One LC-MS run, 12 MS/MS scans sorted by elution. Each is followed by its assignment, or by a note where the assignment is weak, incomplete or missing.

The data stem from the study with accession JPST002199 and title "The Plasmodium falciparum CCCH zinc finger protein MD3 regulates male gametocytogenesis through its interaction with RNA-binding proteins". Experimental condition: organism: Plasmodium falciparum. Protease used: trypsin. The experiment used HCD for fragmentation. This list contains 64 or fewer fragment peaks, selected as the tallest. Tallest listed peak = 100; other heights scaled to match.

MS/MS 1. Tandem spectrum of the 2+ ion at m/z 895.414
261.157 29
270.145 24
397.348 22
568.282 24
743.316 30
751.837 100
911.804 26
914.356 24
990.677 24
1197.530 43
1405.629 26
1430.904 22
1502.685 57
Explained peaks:
261.157  y(2)
1405.629  y(12)
1502.685  y(13)
751.837  y(13)^2+
743.316  b(7)
270.145  b(3)-H2O
Candidate peptides:
1. TSVPNEDENNTNTINK (fairly high)
Calculated mass: 1788.8126 Da; Explained intensity: 59%; Cleavages seen: 4 of 15; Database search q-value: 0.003; Observed mass: 1788.813 Da; Order not shown by the fragments: T1-V3, N5-D7, E8-I14, N15-K16

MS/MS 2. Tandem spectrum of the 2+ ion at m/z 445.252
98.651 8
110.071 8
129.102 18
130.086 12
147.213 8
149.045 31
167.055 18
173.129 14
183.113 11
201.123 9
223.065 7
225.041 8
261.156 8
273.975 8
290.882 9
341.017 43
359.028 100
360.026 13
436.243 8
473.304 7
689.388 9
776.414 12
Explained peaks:
261.156  y(2)
473.304  y(4)
689.388  y(6)
776.414  y(7)
201.123  b(2)
129.102  y(1)-H2O
130.086  y(1)-NH3
183.113  b(2)-H2O
173.129  a(2)
436.243  precursor-H2O^2+
Candidate peptides:
1. LSSEVINK (fairly high)
Calculated mass: 888.4916 Da; Explained intensity: 29%; Cleavages seen: 4 of 7; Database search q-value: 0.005; Observed mass: 888.489 Da; Order not shown by the fragments: S3-E4, V5-I6, N7-K8

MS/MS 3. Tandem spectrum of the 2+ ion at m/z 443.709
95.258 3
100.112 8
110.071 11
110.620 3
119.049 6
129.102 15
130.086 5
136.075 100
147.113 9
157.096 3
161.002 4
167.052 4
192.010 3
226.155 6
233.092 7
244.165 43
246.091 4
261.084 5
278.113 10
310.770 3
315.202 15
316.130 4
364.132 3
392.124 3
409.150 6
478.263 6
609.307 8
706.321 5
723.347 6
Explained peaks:
147.113  y(1)
244.165  y(2)
315.202  y(3)
478.263  y(4)
609.307  y(5)
723.347  y(6)
278.113  b(2)
409.150  b(3)
129.102  y(1)-H2O
130.086  y(1)-NH3
226.155  y(2)-H2O
706.321  y(6)-NH3
261.084  b(2)-NH3
392.124  b(3)-NH3
246.091  internal NM
136.075  Imm-Y
Candidate peptides:
1. YNMYAPK (high)
Calculated mass: 885.4055 Da; Explained intensity: 80%; Cleavages seen: 6 of 6; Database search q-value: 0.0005; Observed mass: 885.403 Da; Order not shown by the fragments: none

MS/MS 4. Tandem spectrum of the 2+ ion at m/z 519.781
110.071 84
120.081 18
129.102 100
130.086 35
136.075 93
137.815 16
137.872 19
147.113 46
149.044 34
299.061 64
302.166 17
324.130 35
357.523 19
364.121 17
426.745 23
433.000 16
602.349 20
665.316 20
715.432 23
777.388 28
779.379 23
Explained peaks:
147.113  y(1)
602.349  y(5)
715.432  y(6)
426.745  y(7)^2+
324.130  b(3)
665.316  b(6)
779.379  b(7)
129.102  y(1)-H2O
130.086  y(1)-NH3
110.071  Imm-H
Candidate peptides:
1. DAHIVENIK (fairly high)
Calculated mass: 1037.5506 Da; Explained intensity: 54%; Cleavages seen: 6 of 8; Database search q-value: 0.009; Observed mass: 1037.547 Da; Order not shown by the fragments: D1-A2, V5-E6

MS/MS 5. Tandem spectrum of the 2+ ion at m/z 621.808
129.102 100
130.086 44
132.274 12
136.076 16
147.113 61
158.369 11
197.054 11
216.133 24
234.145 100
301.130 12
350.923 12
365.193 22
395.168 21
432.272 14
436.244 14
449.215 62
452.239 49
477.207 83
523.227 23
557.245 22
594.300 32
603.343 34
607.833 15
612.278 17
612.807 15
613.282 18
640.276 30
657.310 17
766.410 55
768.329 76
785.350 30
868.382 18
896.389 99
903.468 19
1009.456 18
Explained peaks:
147.113  y(1)
234.145  y(2)
603.343  y(5)
766.410  y(6)
903.468  y(7)
452.239  y(7)^2+
477.207  b(4)
640.276  b(5)
768.329  b(6)
896.389  b(7)
1009.456  b(8)
129.102  y(1)-H2O
130.086  y(1)-NH3
216.133  y(2)-H2O
449.215  a(4)
612.278  a(5)
612.807  precursor-H2O^2+
301.130  internal HY
557.245  internal HYQQ
136.076  Imm-Y
Candidate peptides:
1. [Gln->pyro-Glu]-QEVHYQQISK (high)
Calculated mass: 1241.6041 Da; Explained intensity: 78%; Cleavages seen: 7 of 9; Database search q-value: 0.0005; Observed mass: 1241.601 Da; Order not shown by the fragments: Q1-V3

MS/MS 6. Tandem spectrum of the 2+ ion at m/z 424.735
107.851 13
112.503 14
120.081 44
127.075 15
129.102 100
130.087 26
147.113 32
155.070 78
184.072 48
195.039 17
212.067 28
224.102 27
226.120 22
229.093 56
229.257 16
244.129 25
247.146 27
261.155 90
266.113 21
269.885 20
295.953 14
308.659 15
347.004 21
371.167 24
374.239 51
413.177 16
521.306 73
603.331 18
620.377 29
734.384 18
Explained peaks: none
Candidate peptides: none found
Observed mass: 847.455 Da

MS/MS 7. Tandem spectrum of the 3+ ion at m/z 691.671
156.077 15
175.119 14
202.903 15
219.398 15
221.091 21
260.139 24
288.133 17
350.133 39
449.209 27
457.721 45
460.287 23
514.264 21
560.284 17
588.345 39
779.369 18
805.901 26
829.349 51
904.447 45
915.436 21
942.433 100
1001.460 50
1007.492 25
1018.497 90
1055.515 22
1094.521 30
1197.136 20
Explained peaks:
460.287  y(4)
588.345  y(5)
904.447  y(8)
1018.497  y(9)
805.901  y(14)^2+
221.091  b(2)
350.133  b(3)
829.349  b(7)
942.433  b(8)
1055.515  b(9)
1001.460  y(9)-NH3
Candidate peptides:
1. YGEIHDNLLNSNDQGQKK (high)
Calculated mass: 2071.9923 Da; Explained intensity: 61%; Cleavages seen: 9 of 17; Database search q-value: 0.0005; Observed mass: 2071.991 Da; Order not shown by the fragments: Y1-G2, H5-N7, S11-D13, G15-K18

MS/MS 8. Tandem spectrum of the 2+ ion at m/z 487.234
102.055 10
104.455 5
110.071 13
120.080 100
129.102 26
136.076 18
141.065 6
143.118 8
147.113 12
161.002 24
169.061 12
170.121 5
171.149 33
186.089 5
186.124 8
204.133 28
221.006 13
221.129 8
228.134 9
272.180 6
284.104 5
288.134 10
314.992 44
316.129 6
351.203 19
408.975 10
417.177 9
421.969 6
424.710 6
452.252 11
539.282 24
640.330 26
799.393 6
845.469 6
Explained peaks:
147.113  y(1)
204.133  y(2)
351.203  y(3)
452.252  y(4)
539.282  y(5)
640.330  y(6)
129.102  y(1)-H2O
186.124  y(2)-H2O
169.061  b(2)-H2O
316.129  b(3)-H2O
417.177  b(4)-H2O
102.055  a(1)
120.080  Imm-F
Candidate peptides:
1. EGFTSTFGK (high)
Calculated mass: 972.4553 Da; Explained intensity: 55%; Cleavages seen: 6 of 8; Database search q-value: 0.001; Observed mass: 972.453 Da; Order not shown by the fragments: E1-F3

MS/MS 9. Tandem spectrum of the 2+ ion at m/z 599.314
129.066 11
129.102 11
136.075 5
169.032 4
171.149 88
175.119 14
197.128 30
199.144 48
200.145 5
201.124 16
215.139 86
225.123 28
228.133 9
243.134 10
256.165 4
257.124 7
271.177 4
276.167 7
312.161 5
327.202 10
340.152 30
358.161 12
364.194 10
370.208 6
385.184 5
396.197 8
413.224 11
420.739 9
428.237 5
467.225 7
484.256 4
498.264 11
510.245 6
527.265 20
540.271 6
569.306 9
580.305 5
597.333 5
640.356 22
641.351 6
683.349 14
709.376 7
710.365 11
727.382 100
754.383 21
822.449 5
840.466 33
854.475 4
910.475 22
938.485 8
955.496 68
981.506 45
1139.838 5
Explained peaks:
175.119  y(1)
276.167  y(2)
413.224  y(3)
527.265  y(4)
640.356  y(5)
727.382  y(6)
364.194  y(6)^2+
840.466  y(7)
420.739  y(7)^2+
955.496  y(8)
243.134  b(2)
358.161  b(3)
396.197  y(3)-NH3
510.245  y(4)-NH3
312.161  y(5)-NH3^2+
709.376  y(6)-H2O
710.365  y(6)-NH3
822.449  y(7)-H2O
225.123  b(2)-H2O
340.152  b(3)-H2O
540.271  b(5)-H2O
215.139  a(2)
201.124  internal IS
228.133  internal LN
Candidate peptides:
1. EIDISLNHTR (high)
Calculated mass: 1196.6149 Da; Explained intensity: 57%; Cleavages seen: 8 of 9; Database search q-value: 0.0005; Observed mass: 1196.613 Da; Order not shown by the fragments: E1-I2

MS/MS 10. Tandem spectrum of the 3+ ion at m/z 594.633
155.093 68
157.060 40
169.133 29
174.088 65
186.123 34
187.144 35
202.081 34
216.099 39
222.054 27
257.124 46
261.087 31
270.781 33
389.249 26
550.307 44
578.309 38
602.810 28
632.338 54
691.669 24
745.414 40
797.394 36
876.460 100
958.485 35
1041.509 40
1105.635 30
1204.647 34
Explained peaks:
389.249  y(3)
632.338  y(5)
745.414  y(6)
876.460  y(7)
1204.647  y(10)
602.810  y(10)^2+
202.081  b(2)
174.088  a(2)
Candidate peptides:
1. NSYNVNTIMLDQNKK (fairly high)
Calculated mass: 1780.8778 Da; Explained intensity: 38%; Cleavages seen: 6 of 14; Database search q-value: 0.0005; Observed mass: 1780.877 Da; Order not shown by the fragments: N1-S2, Y3-V5, N6-I8, D11-Q12, N13-K15

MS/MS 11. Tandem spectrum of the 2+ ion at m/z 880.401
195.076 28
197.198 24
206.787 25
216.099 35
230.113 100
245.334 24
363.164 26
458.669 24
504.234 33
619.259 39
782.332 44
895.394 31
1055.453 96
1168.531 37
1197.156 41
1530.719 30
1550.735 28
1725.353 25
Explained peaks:
504.234  y(4)
619.259  y(5)
782.332  y(6)
1055.453  y(8)
1168.531  y(9)
1530.719  y(12)
230.113  b(2)
216.099  internal NT
363.164  internal NTF
Candidate peptides:
1. TQNTFLC[Carbamidomethyl]IYDENNK (fairly high)
Calculated mass: 1758.7883 Da; Explained intensity: 64%; Cleavages seen: 6 of 13; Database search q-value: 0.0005; Observed mass: 1758.787 Da; Order not shown by the fragments: T1-Q2, N3-F5, C7-I8, E11-K14

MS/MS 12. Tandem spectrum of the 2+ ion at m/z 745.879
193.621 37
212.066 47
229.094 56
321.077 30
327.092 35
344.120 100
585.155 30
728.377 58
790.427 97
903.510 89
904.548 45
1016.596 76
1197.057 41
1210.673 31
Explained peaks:
790.427  y(7)
903.510  y(8)
1016.596  y(9)
229.094  b(2)
344.120  b(3)
212.066  b(2)-NH3
327.092  b(3)-NH3
Candidate peptides:
1. NNDMLISNISEIK (fairly high)
Calculated mass: 1489.7446 Da; Explained intensity: 65%; Cleavages seen: 5 of 12; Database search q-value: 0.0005; Observed mass: 1489.743 Da; Order not shown by the fragments: S7-K13